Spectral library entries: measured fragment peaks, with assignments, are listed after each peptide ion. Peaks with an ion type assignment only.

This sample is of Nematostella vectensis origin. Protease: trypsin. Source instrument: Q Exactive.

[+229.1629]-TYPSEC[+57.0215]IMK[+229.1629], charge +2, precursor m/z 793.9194
133.0425	4	imm C(cam)
136.0752	4	imm Y
185.0913	3	internal PS
230.1692	100	intact tag
296.1226	4	internal PSE-H2O
303.2214	22	a1+
314.1333	4	internal PSE
331.2162	82	b1+
376.2741	47	y1+
466.2843	31	a2+
474.1634	7	internal PSEC[+57.0215]
476.2687	12	b2-H2O+
494.2790	66	b2+
507.3139	38	y2+
587.2476	4	internal PSEC[+57.0215]I
620.3976	15	y3+
678.3635	5	b4+
718.2867	2	internal PSEC[+57.0215]IM
779.4103	5	a5+
780.4271	22	y4+
807.4047	13	b5+
909.4691	8	y5+
939.4397	6	a6+
967.4351	17	b6+
996.5013	13	y6+
1052.5247	6	a7+
1075.5432	3	y7-H2O+
1080.5199	12	b7+
1093.5538	86	y7+
1211.5582	9	b8+
1256.6161	26	y8+
Estimated probability: 0.99

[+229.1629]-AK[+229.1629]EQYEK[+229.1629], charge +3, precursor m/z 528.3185
136.0753	4	imm Y
230.1693	100	intact tag
273.2112	8	a1+
301.2058	15	b1+
376.2742	31	y1+
487.3056	3	y2-H2O+
505.3164	22	y2+
630.4670	12	a2+
658.4623	11	b2+
759.5099	23	a3+
778.4242	3	y4-H2O+
779.4094	6	y4-NH3+
787.5049	39	b3+
796.4356	16	y4+
887.5685	21	a4+
907.4716	3	y5-H2O+
915.5627	32	b4+
925.4781	14	y5+
1050.6313	15	a5+
1078.6248	15	b5+
1179.6731	7	a6+
1207.6681	27	b6+
1282.7351	17	y6+
Estimated probability: 0.99